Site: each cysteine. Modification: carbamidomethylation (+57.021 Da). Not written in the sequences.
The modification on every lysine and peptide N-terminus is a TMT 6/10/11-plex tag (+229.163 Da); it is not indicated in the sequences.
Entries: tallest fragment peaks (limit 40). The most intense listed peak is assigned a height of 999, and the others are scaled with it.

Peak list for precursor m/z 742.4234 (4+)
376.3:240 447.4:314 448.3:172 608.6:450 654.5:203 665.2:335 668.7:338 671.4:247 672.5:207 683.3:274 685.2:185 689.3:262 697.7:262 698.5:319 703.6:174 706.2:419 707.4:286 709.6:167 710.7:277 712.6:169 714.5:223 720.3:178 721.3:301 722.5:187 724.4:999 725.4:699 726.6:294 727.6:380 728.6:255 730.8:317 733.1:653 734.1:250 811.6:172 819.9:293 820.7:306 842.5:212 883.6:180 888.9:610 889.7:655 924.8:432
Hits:
1. LADGAANPYLLPAAAIAAGLDGIQNK (about even, 60%)
Measured neutral mass: 2965.664 Da
Annotation:
  608.6 y10(2+) or b10(2+)
  819.9 b15(2+) or y15(2+)
  376.3 y1
  714.5 y4-NH3
  842.5 b7

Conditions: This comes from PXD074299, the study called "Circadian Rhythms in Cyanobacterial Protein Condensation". The sample is from Synechococcus elongatus PCC 7942 = FACHB-805. The sample: strain: PCC 7942; time: dawn; extract: soluble supernatant fraction. Peptides were generated by digestion with trypsin. For these measurements the instrument was Orbitrap Fusion Lumos and fragmentation was done by CID. Fragments were measured at unit resolution, so match them within 0.5 m/z.